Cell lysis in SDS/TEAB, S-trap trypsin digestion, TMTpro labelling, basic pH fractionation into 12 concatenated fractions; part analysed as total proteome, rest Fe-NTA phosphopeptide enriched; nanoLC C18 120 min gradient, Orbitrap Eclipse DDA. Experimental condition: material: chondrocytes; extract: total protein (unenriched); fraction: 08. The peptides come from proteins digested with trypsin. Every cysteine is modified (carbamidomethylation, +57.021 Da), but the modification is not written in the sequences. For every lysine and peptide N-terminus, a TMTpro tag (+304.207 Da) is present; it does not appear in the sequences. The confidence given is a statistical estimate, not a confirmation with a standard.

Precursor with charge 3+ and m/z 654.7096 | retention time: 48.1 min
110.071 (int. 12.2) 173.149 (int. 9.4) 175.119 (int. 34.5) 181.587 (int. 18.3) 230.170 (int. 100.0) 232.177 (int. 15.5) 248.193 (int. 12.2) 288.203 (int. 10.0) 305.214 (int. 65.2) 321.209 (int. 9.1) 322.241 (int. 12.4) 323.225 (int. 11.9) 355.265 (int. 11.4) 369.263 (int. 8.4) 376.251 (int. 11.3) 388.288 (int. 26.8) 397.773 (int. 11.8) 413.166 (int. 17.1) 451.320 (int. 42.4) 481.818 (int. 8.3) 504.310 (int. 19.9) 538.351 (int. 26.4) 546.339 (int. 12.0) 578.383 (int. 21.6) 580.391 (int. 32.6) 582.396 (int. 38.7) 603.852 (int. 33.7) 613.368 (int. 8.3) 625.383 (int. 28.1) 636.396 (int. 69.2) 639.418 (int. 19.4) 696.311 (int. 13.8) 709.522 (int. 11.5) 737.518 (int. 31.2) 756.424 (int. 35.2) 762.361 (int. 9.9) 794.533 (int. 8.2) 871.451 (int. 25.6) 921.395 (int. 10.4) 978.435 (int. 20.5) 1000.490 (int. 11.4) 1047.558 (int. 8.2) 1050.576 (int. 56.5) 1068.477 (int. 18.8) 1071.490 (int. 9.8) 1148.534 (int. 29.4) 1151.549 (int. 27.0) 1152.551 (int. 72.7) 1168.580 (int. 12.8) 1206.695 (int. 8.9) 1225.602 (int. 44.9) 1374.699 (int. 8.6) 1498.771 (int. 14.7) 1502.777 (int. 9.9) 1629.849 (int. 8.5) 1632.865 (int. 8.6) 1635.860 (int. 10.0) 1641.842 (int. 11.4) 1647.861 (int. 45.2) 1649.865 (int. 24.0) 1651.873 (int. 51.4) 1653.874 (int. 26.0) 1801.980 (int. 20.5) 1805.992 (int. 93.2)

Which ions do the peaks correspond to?
y1 +K = 451.320 | y2 +S = 538.351 | y3 +S = 625.383 | y4 +M = 756.424 | y5 +D = 871.451 | y6 +E = 1000.490 | y8 +PA = 1168.580 | y9 +G = 1225.602 | b1 +K = 737.518 | b1++ = 369.263 | b2 +G = 794.533 | b2++ = 397.773 | b4++ +PA = 481.818 | b5++ +E = 546.339 | b6 +D = 1206.695 | b6++ = 603.852 | y8-NH3 = 1151.549 | a1 = 709.522 | int PAED = 413.166 | tag ion = 305.214

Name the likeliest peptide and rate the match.
KGPAEDMSSK
P(correct): 99%

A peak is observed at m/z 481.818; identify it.
That peak, m/z 481.818, is b4++: the first 4 residues (KGPA), charge 2+.

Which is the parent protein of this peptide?
Cytoskeleton-associated protein 5 (Ckap5, A2AGT5), residues 1454 to 1463.